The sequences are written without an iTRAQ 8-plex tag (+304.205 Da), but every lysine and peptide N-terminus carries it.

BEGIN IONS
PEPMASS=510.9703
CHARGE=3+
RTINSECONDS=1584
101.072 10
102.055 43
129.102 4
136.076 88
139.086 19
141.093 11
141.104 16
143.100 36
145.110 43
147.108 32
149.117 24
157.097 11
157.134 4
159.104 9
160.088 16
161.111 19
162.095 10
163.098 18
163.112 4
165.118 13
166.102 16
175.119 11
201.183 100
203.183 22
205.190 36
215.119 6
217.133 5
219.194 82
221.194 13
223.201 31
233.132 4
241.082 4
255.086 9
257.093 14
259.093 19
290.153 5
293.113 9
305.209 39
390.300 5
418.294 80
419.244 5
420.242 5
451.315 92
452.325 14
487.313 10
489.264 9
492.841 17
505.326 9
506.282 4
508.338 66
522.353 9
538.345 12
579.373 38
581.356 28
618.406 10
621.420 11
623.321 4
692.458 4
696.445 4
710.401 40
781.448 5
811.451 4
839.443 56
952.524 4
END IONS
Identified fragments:
mz,ion
451.315,y1
579.373,y2
692.458,y3
418.294,b1
581.356,b2
710.401,b3
839.443,b4
952.524,b5
390.300,a1
101.072,Q immonium
102.055,E immonium
136.076,Y immonium
305.209,tag ion
Plausible peptides:
- IYEEIQK	0.50
- LYEELQK	0.50
The I/L forms fit the peaks equally well.
Measured neutral mass: 1529.889 Da

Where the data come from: Sample source (organism): Acanthochromis polyacanthus. Experimental condition: material: whole brain; time: juvenile, 5 weeks old; extract: protein, tryptic peptides, SCX fractionated; mixed channels: control and elevated CO2 (short-term, long-term, inter-generational) for sensitive and tolerant parental phenotypes. The digest was prepared with trypsin. Recorded on Q Exactive HF.